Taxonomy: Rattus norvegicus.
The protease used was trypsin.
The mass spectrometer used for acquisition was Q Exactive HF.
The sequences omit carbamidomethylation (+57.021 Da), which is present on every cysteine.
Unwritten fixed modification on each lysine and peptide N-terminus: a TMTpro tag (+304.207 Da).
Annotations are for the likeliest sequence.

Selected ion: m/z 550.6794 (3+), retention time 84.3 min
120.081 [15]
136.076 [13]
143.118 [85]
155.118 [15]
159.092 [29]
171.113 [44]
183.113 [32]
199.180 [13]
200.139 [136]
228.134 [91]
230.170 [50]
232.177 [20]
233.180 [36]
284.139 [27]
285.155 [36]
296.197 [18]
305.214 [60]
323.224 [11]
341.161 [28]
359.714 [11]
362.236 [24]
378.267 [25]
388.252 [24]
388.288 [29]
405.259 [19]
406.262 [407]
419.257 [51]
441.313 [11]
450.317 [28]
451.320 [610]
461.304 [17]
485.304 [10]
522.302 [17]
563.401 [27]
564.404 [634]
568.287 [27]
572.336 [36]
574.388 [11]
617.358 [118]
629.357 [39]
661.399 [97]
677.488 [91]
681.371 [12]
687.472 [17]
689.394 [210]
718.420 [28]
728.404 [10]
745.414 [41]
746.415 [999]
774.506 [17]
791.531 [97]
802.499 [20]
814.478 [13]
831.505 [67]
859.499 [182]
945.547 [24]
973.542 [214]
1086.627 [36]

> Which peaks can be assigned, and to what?
internal GI-CO 143.118, Imm-W 159.092, internal GI 171.113, internal IN-CO 200.139, internal IN 228.134, internal PW 284.139, internal GIN 285.155, cleaved tag 305.214, internal PWG 341.161, a1 378.267, b1 406.262, y1 451.320, b2-H2O 485.304, y2 564.404, internal PWGIN 568.287, a3 661.399, y3 677.488, internal PWGINI 681.371, b3 689.394, a4 718.420, b4-H2O 728.404, b4 746.415, y4-NH3 774.506, y4 791.531, a5 831.505, b5 859.499, a6 945.547, b6 973.542, b7 1086.627

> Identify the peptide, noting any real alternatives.
TPWGINIIK - very high, 99%

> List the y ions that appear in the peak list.
y1, y2, y3 and y4.

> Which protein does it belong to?
Rho GTPase activating protein 23 (Arhgap23, F1M2D4), residues 912 to 920.